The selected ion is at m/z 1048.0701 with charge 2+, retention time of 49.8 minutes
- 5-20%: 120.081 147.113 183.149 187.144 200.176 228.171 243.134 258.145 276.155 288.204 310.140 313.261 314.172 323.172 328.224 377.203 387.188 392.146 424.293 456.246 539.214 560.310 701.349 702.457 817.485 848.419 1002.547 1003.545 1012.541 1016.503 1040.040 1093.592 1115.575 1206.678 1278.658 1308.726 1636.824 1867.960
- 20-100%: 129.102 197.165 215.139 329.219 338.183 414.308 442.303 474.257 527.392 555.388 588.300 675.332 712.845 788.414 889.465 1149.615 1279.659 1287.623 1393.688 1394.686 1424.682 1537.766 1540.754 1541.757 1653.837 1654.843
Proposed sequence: KVTILFDEFITISNPTEK, 0.50 / KVTILFDEFITLSNPTEK, 0.50
Precursor neutral mass: 2094.126 Da
Labelled peaks for the first candidate: 474.257 is y4; 129.102 is y1-18; 1541.757 is y13 13C; 889.465 is y8; 675.332 is y6; 1540.754 is y13; 1654.843 is y14 13C; 1394.686 is y12 13C; 215.139 is internal-TI; 1393.688 is y12; 414.308 is a4; 1149.615 is y10; 1653.837 is y14; 1279.659 is y11 13C; 527.392 is a5; 788.414 is y7; 588.300 is y5; 555.388 is b5; 442.303 is b4; 329.219 is b3; 187.144 is internal-TI-28; 1003.545 is y9 13C; 328.224 is internal-TIL; 1002.547 is y9; 702.457 is b6; 1206.678 is b10; 1278.658 is y11; 456.246 is y4-18; 377.203 is y3; 120.081 is F immonium; 200.176 is a2; 276.155 is y2; 258.145 is y2-18; 817.485 is b7; 1093.592 is b9; 1867.960 is y16; 424.293 is b4-18; 228.171 is b2; 147.113 is y1; 1636.824 is y14-17; 392.146 is internal-FDE; 539.214 is internal-FDEF

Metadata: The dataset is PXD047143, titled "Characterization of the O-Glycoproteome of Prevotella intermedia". The analysed material came from Prevotella intermedia ATCC 25611 = DSM 20706. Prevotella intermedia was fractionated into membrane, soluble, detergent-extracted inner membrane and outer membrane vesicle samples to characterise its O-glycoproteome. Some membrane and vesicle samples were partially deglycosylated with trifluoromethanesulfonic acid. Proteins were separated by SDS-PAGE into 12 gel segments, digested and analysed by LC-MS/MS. The sample: strain: ATCC 25611. The enzyme used for digestion was trypsin. Instrument of acquisition: Orbitrap Fusion Lumos.